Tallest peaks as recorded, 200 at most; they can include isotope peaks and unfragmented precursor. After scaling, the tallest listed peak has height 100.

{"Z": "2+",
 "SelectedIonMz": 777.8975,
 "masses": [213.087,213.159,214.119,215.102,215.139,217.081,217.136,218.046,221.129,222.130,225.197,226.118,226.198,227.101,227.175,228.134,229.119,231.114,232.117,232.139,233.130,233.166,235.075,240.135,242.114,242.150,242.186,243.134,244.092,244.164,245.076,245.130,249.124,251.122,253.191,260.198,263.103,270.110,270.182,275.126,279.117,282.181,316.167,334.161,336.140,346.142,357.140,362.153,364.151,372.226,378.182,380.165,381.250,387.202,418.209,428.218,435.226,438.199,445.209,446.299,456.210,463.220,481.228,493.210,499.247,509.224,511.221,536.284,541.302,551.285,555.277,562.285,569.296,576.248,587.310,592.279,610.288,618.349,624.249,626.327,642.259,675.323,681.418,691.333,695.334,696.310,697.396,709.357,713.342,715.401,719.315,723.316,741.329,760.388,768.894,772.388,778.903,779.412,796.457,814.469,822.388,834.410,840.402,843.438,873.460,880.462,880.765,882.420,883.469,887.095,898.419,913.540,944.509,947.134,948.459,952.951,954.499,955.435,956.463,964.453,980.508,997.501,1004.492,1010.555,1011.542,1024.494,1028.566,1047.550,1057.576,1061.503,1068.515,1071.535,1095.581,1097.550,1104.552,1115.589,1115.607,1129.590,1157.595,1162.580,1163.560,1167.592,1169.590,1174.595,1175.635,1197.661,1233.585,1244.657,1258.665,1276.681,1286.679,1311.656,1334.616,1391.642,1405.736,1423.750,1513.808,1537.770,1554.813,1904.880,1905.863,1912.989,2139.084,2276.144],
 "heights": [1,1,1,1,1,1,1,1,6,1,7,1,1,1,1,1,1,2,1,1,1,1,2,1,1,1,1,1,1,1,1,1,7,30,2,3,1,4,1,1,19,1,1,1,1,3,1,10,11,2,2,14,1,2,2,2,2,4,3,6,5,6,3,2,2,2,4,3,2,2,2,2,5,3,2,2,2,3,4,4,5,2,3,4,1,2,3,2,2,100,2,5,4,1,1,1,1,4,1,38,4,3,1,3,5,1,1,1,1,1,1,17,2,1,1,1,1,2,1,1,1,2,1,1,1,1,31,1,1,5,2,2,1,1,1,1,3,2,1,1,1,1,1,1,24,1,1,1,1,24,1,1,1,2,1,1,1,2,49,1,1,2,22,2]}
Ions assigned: 715.401 y7, 814.469 y8, 1028.566 y10, 251.122 a2, 1175.635 y11, 1276.681 y12, 279.117 b2, 913.540 y9, 380.165 b3, 364.151 int TFD, 362.153 b3-18, 249.124 int FT, 463.220 int TFDV, 221.129 int FT-28, 446.299 y4, 569.296 int PGDSVL, 723.316 b6-18, 456.210 int PGDSV, 642.259 b5, 270.110 int PGD, 511.221 int FTFD, 741.329 b6, 624.249 b5-18, 822.388 b7-18, 697.396 y7-18, 618.349 y6, 260.198 y2, 346.142 int TFD-18, 509.224 b4-18, 231.114 int FT-18, 1423.750 y13, 1258.665 y12-18, 1405.736 y13-18, 357.140 int PGDS, 768.894 precursor-18^2, 263.103 int FD, 840.402 b7, 796.457 y8-18, 215.102 int DV, 222.130 int FT-28 13C, 213.159 int VL, 1010.555 y10-18, 242.186 y2-18, 1011.542 y10-17, 232.117 int FT-18 13C
Top hit: MFTFDVVPGDSVLK
ID confidence: high
Other possibilities: n/a
Formula: C72H111N15O21S
Share of listed intensity explained: 64%
Bonds covered: 10 of 13
Protein: Alanine dehydrogenase (SRIMR7_37745, A0ABY3ZEW4)
Location: 1-14
Precursor neutral mass: 1553.780 Da
Order not fixed by the main ion series: G9-D10, S11-V12, L13-K14

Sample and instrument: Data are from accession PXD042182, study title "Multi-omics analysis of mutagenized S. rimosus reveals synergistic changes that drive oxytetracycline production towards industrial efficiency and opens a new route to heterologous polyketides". Sampled organism(s): Streptomyces rimosus subsp. rimosus. Conditions of this sample: material: cells. Enzyme used for proteolysis: trypsin. The experiment used Q Exactive HF as its mass spectrometer. Multiply charged fragments may be listed at their singly charged m/z, since the data were charge-deconvoluted.